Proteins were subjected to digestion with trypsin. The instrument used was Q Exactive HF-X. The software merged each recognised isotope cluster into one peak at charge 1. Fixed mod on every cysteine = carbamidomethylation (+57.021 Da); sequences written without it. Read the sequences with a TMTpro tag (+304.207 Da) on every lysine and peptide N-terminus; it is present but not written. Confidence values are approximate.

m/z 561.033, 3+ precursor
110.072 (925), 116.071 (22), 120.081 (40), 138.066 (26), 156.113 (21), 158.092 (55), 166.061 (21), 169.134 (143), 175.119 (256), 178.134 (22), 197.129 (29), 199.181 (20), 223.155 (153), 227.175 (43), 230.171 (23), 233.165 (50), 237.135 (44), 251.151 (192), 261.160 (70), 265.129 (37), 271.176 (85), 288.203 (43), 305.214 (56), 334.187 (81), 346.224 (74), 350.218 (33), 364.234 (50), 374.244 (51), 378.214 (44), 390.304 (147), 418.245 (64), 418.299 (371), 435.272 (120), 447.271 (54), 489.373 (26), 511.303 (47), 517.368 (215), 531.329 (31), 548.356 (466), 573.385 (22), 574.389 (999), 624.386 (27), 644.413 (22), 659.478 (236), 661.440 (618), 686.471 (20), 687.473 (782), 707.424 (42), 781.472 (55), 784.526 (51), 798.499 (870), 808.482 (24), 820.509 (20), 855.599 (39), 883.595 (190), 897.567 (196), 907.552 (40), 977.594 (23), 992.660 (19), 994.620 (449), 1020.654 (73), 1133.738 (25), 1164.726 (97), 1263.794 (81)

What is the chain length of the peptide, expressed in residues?
12 residues long.

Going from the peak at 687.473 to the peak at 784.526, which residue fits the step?
The residue matching the gap of 97.053 is proline (P), residue mass 97.053.

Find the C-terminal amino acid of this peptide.
R = arginine.

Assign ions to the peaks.
  175.119 y1 +R
  288.203 y2 +L
  435.272 y3 +F
  548.356 y4 +L
  661.440 y5 +L
  798.499 y6 +H
  897.567 y7 +V
  994.620 y8 +P
  1164.726 y10 +GL
  1263.794 y11 +V
  418.299 b1 +L
  517.368 b2 +V
  574.389 b3 +G
  687.473 b4 +L
  784.526 b5 +P
  883.595 b6 +V
  1020.654 b7 +H
  1133.738 b8 +L
  158.092 y1-17
  271.176 y2-17
  418.245 y3-17
  531.329 y4-17
  644.413 y5-17
  781.472 y6-17
  977.594 y8-17
  390.304 a1
  489.373 a2
  659.478 a4
  855.599 a6
  992.660 a7
  169.134 int(PV-28)
  197.129 int(PV)
  199.181 int(LL-28)
  223.155 int(HL-28)
  227.175 int(LL)
  233.165 int(LF-28)
  237.135 int(VH)
  251.151 int(HL)
  261.160 int(LF)
  334.187 int(PVH)
  350.218 int(VHL)
  364.234 int(HLL)
  374.244 int(LLF)
  447.271 int(LPVH)
  511.303 int(HLLF)
  707.424 int(PVHLLF)
  110.072 H immonium
  120.081 F immonium
  305.214 intact tag

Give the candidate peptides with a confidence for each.
LVGLPVHLLFLR, probability 0.99

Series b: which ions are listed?
b1, b2, b3, b4, b5, b6, b7 and b8.

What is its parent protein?
Uncharacterized protein C6orf136 (C6orf136, Q5SQH8), residues 233 to 244.

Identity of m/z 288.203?
The signal at m/z 288.203 is annotated y2: the last 2 residues (LR), charge 1+.